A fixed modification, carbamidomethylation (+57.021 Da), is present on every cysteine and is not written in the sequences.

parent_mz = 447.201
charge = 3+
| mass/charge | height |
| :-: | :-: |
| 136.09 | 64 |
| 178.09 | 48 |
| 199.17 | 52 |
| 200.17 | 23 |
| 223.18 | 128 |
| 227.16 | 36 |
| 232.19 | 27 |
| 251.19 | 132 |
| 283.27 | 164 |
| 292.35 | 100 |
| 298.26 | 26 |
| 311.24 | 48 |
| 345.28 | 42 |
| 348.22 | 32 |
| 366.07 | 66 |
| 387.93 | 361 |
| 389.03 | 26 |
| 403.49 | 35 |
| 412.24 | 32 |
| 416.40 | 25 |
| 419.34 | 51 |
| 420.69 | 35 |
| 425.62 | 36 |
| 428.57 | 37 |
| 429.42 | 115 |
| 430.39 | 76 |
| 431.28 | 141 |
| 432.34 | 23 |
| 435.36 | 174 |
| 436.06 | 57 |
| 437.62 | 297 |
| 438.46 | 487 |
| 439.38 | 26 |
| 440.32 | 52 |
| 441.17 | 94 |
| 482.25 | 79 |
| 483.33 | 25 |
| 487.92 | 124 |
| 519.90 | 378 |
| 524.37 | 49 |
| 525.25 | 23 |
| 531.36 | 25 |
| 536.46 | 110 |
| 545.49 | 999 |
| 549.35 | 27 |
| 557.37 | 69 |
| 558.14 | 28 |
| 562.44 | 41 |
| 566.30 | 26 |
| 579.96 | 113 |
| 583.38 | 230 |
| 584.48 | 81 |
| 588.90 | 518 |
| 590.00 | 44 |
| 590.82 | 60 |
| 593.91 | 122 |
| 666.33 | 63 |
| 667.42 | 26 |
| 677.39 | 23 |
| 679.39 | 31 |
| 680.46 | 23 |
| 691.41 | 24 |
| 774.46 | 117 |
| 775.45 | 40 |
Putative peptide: YSDTVPYDHSR
Match probability: 0.99
Share of listed intensity explained: 50%
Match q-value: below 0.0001
Neutral mass: 1338.581 Da
Identified fragments: y5 (677.39), y6 +P (774.46), y6++ (387.93), y7++ +V (437.62), y8++ +T (487.92), y9++ +D (545.49), y10++ +S (588.90), b2 +YS (251.19), b3 +D (366.07), b5 +TV (566.30), b10++ (583.38), y9-H2O++ (536.46), y10-H2O++ (579.96), b3-H2O (348.22), a2 (223.18), y6 isotope (775.45)

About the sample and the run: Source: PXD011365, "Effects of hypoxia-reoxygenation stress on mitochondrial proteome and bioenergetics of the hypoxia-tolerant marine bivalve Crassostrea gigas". The sample was prepared from Magallana gigas. Enzyme: trypsin. Fragment tolerance: 0.5 m/z.